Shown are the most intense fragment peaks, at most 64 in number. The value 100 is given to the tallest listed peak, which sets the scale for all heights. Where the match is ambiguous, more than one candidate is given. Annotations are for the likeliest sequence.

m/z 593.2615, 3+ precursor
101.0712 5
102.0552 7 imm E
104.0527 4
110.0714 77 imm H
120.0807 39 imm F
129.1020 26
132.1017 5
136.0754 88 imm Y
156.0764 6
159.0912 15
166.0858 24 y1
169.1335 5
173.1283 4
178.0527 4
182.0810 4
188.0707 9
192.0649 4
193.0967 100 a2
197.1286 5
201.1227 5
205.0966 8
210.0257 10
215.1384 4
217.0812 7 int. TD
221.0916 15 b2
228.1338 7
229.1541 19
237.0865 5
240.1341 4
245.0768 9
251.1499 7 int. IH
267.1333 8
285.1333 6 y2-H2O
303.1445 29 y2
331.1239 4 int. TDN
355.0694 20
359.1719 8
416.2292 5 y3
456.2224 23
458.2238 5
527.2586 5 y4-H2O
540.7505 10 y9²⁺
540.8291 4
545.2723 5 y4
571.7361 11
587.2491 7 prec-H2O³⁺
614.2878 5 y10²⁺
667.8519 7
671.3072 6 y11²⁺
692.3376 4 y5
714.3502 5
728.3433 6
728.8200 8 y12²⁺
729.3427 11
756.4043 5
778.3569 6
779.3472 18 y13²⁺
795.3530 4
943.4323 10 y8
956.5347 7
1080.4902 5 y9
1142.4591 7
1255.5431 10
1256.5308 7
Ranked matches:
1. GYTDNFHGGHFEIHF, probability 99%
Error: -1.0 ppm
Bonds covered: 11 of 14
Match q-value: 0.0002
Precursor neutral mass: 1776.763 Da
Order not fixed by the main ion series: G1-Y2, G8-H10

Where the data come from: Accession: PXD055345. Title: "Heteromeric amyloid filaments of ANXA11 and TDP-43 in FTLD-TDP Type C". The specimen is from Homo sapiens. Cleaved with chymotrypsin. Acquisition: HCD on Q Exactive Plus.